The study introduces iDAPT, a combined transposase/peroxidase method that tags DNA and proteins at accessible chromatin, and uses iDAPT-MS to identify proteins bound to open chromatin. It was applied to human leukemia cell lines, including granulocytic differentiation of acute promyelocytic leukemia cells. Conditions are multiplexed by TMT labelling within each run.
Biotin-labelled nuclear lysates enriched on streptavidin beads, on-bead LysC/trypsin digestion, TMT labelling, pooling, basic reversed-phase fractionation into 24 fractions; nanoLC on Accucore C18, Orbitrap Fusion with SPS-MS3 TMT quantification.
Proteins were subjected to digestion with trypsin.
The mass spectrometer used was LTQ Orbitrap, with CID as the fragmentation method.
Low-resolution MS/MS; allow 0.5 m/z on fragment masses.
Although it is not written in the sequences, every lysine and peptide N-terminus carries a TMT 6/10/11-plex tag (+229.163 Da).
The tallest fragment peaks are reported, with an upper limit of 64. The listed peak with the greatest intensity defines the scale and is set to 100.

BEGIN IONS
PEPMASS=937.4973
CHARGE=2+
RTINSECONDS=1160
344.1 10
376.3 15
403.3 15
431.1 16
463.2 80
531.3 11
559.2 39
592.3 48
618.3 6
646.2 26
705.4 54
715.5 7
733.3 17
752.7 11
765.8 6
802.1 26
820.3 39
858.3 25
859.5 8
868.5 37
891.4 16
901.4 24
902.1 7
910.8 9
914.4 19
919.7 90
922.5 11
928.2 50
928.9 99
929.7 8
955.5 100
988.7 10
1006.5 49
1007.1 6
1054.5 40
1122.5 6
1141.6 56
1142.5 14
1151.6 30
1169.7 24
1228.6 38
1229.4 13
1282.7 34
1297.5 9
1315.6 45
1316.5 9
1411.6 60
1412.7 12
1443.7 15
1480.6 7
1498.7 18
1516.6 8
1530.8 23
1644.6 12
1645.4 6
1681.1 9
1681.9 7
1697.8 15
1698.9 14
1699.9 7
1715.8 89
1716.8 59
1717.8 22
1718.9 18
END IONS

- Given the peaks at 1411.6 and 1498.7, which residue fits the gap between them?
  The two peaks differ by 87.1; this matches serine (S), residue mass 87.0.

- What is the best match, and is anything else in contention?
  1) NSQSSSVSYLESK	0.99

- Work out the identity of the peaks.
  - y1, 376.3
- y2, 463.2
- y3, 592.3
- y4, 705.4
- y5, 868.5
- y6, 955.5
- y7, 1054.5
- y8, 1141.6
- y9, 1228.6
- y10, 1315.6
- y11, 1443.7
- y12, 1530.8
- y12++, 765.8
- b1, 344.1
- b2, 431.1
- b3, 559.2
- b4, 646.2
- b5, 733.3
- b6, 820.3
- b8, 1006.5
- b9, 1169.7
- b10, 1282.7
- b11, 1411.6
- b12, 1498.7
- b7-H2O, 901.4
- b9-H2O, 1151.6
- b12-H2O, 1480.6
- a2, 403.3
- a3, 531.3
- a4, 618.3
- a7, 891.4
- precursor-H2O++, 928.9
- y8 isotope, 1142.5
- y9 isotope, 1229.4
- y10 isotope, 1316.5
- b11 isotope, 1412.7